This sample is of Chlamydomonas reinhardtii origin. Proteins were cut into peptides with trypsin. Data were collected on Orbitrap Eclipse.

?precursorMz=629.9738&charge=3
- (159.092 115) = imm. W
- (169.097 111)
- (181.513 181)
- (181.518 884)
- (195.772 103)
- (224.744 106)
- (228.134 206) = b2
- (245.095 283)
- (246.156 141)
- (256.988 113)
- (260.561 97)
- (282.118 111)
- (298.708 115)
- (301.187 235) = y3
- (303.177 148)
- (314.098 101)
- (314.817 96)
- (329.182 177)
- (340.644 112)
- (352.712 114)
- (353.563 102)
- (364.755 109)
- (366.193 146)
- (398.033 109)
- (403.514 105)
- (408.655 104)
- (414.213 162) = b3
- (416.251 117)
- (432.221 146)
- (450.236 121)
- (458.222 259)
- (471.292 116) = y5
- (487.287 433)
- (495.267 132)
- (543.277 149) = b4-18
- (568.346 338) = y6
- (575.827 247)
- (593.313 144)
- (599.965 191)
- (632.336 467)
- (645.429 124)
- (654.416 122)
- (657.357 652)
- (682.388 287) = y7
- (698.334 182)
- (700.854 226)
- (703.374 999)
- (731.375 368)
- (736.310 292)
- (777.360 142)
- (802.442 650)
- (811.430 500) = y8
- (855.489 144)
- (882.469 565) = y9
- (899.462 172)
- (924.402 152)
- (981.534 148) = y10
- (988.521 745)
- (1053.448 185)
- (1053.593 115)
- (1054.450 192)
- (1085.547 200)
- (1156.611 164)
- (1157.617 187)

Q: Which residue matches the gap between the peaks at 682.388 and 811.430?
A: Peak-to-peak difference 129.042; matches glutamate (E), residue mass 129.043.

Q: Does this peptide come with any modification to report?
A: Yes. To be listed: carbamidomethylation on C7.

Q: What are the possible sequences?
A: VQWFDAC[Carbamidomethyl]VAENPAVGPK (99%)

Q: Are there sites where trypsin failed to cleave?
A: No, none.

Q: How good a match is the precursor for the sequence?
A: We calculate m/z 629.9734, so the error is +0.6 ppm.